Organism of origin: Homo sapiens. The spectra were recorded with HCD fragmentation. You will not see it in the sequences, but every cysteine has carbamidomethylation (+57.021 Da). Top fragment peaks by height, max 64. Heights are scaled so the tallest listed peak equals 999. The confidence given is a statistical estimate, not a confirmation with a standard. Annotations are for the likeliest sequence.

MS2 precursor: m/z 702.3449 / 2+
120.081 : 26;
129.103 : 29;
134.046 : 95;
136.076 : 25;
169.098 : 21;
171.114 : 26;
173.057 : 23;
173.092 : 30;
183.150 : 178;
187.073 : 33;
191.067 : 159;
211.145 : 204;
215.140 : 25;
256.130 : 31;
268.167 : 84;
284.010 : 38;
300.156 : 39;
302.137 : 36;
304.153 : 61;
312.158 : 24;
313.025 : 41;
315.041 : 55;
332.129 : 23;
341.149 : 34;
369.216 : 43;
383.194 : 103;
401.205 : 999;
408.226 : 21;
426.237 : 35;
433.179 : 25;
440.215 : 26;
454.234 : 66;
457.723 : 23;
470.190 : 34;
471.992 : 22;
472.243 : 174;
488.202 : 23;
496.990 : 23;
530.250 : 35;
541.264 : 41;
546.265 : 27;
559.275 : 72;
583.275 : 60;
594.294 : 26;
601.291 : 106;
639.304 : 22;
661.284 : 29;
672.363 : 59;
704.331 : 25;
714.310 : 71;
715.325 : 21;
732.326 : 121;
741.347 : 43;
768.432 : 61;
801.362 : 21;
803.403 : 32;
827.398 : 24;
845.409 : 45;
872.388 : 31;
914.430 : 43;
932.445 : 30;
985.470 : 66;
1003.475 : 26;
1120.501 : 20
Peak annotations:
| m/z | ion |
|---|---|
| 134.046 | y_1+ |
| 191.067 | y_2+ |
| 304.153 | y_3+ |
| 559.275 | y_6+ |
| 672.363 | y_7+ |
| 803.403 | y_8+ |
| 187.073 | b_2+ |
| 300.156 | b_3+ |
| 401.205 | b_4+ |
| 472.243 | b_5+ |
| 601.291 | b_6+ |
| 732.326 | b_7+ |
| 845.409 | b_8+ |
| 932.445 | b_9+ |
| 1003.475 | b_10+ |
| 173.057 | y_2-H2O+ |
| 541.264 | y_6-H2O+ |
| 383.194 | b_4-H2O+ |
| 454.234 | b_5-H2O+ |
| 583.275 | b_6-H2O+ |
| 714.310 | b_7-H2O+ |
| 827.398 | b_8-H2O+ |
| 914.430 | b_9-H2O+ |
| 985.470 | b_10-H2O+ |
| 704.331 | a_7+ |
| 169.098 | internal AP |
| 171.114 | internal LG |
| 173.092 | internal TA |
| 183.150 | internal PL-CO |
| 211.145 | internal PL |
| 215.140 | internal LT |
| 256.130 | internal SAP |
| 268.167 | internal PLG |
| 302.137 | internal TAE |
| 332.129 | internal AEM |
| 369.216 | internal ISAP |
| 433.179 | internal TAEM |
Match: ADLTAEMISAPLGD
Confidence: 99%
Monoisotopic mass: 1402.6650 Da | Protein: Cdc42 effector protein 4 (CDC42EP4, Q9H3Q1) | Location: 20-33 | Protein's organism: Homo sapiens | Stretches of unproven order: A1-D2